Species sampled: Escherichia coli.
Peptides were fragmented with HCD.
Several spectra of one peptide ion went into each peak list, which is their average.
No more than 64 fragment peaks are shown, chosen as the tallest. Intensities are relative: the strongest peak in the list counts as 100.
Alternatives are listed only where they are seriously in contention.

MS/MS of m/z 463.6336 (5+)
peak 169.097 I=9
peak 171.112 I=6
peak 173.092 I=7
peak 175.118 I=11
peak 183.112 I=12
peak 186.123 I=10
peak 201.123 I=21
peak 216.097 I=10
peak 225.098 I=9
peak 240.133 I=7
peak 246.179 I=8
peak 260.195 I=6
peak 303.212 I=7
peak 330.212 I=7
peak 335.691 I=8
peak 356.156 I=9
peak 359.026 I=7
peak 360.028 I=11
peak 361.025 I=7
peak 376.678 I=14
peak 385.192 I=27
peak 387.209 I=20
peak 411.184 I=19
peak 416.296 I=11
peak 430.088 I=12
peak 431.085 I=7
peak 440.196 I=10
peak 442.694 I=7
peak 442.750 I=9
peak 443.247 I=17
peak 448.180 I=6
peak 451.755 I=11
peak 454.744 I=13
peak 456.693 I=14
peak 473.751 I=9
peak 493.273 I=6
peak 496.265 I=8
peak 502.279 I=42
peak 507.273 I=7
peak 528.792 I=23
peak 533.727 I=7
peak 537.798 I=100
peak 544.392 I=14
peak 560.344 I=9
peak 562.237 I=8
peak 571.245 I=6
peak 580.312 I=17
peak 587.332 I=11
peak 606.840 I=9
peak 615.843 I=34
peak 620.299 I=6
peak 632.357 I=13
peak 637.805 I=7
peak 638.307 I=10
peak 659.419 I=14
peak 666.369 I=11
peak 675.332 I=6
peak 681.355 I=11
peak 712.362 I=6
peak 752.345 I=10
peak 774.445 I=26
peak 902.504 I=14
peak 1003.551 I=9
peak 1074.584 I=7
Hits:
1. IC(cam)HLNNC(cam)ATGVATQDDKLRK: 99%
Mods: carbamidomethylation on C2 and carbamidomethylation on C7
Elemental formula: C94H160N32O32S2
Explained intensity: 60%
Protein: Glutamate synthase [NADPH] large chain (gltB, P09831)
Ions assigned: internal VA = 171.11; internal AT = 173.09; y2 = 303.21; y5²⁺ = 330.21; b6²⁺ = 376.68; b3 = 411.18; y3 = 416.30; y7-H2O²⁺ = 442.75; y7-NH3²⁺ = 443.25; b7-NH3²⁺ = 448.18; y7²⁺ = 451.76; b7²⁺ = 456.69; y8-H2O²⁺ = 493.27; y8²⁺ = 502.28; y9-H2O²⁺ = 528.79; b9-H2O²⁺ = 533.73; y9²⁺ = 537.80; y4 = 544.39; b10-H2O²⁺ = 562.24; b10²⁺ = 571.25; y10²⁺ = 587.33; y11-H2O²⁺ = 606.84; y11²⁺ = 615.84; b5-H2O = 620.30; b5 = 638.31; y5 = 659.42; y12²⁺ = 666.37; b6 = 752.35; y6 = 774.45; y7 = 902.50; y8 = 1003.55; y9 = 1074.58